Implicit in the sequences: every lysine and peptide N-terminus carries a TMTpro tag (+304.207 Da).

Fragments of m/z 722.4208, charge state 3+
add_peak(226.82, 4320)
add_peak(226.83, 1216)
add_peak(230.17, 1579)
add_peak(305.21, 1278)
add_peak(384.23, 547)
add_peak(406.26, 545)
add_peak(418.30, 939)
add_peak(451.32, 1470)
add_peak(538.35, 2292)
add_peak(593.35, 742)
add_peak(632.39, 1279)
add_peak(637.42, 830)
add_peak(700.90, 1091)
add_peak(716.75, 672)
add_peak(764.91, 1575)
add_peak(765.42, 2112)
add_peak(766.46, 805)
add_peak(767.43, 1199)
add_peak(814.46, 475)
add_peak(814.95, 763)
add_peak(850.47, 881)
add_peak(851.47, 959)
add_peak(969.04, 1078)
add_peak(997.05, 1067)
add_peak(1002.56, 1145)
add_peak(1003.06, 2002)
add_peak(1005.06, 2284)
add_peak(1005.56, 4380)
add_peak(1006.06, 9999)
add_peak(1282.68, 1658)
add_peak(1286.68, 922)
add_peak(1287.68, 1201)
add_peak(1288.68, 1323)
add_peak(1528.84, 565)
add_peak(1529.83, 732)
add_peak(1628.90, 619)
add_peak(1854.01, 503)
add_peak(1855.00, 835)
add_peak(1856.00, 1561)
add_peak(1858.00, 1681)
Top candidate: LVDRPTVQAN[+0.9840]EVSK, probability 0.35; or LVDRPTVQ[+0.9840]ANEVSK, probability 0.30; or none of these, probability 0.35
Positional isomers that this scan does not fully resolve.
Peak identities (top candidate): 305.21 [cleaved tag], 418.30 [b1], 451.32 [y1], 538.35 [y2], 632.39 [b3], 637.42 [y3], 716.75 [prec-NH3^3+], 764.91 [b11^2+], 765.42 [b11^2+ 13C], 766.46 [y4], 767.43 [y11^2+], 814.46 [b12^2+], 814.95 [b12^2+ 13C], 1528.84 [b11], 1529.83 [b11 13C]

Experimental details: The enzyme used for digestion was trypsin. Instrument of acquisition: Orbitrap Fusion Lumos.